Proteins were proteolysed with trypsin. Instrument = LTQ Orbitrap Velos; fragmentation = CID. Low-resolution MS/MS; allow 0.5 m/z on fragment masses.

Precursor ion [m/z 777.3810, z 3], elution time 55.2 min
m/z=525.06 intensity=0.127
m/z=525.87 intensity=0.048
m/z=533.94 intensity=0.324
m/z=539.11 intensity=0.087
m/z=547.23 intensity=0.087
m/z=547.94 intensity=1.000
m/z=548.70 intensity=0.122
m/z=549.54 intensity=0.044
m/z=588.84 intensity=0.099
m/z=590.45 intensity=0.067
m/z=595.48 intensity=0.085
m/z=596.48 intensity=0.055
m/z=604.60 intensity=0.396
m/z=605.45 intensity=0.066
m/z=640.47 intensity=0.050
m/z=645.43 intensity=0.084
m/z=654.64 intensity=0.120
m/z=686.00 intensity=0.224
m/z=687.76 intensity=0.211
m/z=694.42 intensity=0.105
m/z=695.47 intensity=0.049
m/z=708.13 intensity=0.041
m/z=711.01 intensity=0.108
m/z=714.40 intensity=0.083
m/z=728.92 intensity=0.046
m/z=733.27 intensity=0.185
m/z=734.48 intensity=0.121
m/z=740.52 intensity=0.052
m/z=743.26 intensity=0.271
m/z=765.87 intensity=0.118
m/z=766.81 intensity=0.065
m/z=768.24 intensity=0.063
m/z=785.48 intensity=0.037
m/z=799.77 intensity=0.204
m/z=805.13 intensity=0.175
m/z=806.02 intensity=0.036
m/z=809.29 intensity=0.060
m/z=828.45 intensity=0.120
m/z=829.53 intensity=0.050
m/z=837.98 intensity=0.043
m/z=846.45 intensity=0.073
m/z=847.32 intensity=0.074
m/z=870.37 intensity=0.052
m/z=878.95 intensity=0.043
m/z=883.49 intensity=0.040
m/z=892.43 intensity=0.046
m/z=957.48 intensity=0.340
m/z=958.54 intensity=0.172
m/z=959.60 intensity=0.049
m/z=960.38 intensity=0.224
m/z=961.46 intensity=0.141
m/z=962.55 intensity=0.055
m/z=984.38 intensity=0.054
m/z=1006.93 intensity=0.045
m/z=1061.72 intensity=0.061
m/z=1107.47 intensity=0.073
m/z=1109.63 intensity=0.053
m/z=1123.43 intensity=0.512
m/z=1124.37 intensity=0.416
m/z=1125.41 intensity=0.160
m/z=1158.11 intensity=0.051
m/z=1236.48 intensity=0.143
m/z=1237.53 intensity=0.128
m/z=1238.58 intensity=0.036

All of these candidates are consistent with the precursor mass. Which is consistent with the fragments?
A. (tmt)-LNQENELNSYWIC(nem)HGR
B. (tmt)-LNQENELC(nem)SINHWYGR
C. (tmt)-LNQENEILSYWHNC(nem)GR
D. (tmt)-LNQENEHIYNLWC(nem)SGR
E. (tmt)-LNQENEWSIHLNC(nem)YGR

(D)
Ion types: b and y; matched: 5 for A, 5 for B, 7 for C, 18 for D and 6 for E.

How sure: 99%
Labelled peaks:
547.23,y4
733.27,y5
846.45,y6
960.38,y7
1123.43,y8
1236.48,y9
687.76,y10(2+)
714.40,b4
828.45,b5
957.48,b6
547.94,b7(2+)
604.60,b8(2+)
686.00,b9(2+)
892.43,b12(2+)
595.48,b8-H2O(2+)
799.77,b11(2+) or y12-H2O(2+)
829.53,b5 M+1
958.54,b6 M+1
961.46,y7 M+1
1124.37,y8 M+1
1237.53,y9 M+1